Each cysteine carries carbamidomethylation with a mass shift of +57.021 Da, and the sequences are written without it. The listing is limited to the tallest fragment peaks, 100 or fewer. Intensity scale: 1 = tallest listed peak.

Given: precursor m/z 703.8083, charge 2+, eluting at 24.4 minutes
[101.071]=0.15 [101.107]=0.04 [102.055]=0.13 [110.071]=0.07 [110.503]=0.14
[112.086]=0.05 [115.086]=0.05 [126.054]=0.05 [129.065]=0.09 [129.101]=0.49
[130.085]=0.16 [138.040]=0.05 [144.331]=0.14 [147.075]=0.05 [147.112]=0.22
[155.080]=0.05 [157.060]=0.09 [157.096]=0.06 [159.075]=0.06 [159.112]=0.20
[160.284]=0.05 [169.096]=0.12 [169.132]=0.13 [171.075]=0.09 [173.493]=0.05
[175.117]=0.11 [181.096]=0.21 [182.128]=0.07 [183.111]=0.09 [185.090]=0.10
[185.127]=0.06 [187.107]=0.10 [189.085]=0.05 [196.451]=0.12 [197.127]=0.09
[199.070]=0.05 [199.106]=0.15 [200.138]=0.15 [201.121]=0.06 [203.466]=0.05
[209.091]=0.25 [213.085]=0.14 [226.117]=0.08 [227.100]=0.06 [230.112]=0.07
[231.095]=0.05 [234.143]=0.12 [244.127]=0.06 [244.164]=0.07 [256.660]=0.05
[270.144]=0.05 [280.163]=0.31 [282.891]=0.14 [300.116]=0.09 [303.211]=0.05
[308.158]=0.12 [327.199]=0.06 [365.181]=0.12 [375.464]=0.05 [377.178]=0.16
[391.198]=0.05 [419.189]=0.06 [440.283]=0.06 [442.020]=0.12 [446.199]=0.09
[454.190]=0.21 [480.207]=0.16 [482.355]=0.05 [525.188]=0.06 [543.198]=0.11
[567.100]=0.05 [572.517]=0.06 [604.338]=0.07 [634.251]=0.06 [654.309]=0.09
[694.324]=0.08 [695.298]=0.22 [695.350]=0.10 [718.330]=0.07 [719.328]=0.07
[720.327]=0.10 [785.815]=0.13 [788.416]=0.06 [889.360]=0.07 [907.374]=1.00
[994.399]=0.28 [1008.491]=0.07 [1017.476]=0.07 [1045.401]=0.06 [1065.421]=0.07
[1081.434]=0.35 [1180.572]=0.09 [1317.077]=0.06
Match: EPVSSPDSQDMSK 99%
PTMs: none
Theoretical neutral mass: 1405.6031 Da
Mass error: -0.8 ppm
Intensity explained: 42%
Cleavages seen: 9 of 12
Residues whose order the peaks leave open: E1-P2, P6-D7, S8-Q9
Explained peaks:
101.071 imm. Q
101.107 imm. K
102.055 a1
129.101 y1-H2O
130.085 y1-NH3
147.112 y1
199.106 a2
209.091 b2-H2O
227.100 b2
234.143 y2
300.116 internal SPD
308.158 b3-H2O
365.181 y3
454.190 y8^2
480.207 y4
543.198 internal PDSQD
695.298 y6
889.360 y8-H2O
907.374 y8
994.399 y9
1081.434 y10

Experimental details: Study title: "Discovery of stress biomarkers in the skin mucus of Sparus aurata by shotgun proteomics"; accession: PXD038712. Sampled organism(s): Sparus aurata. Sample details: material: skin mucus; treatment: repeated net-handling. Cleaved with trypsin. Instrument = Q Exactive.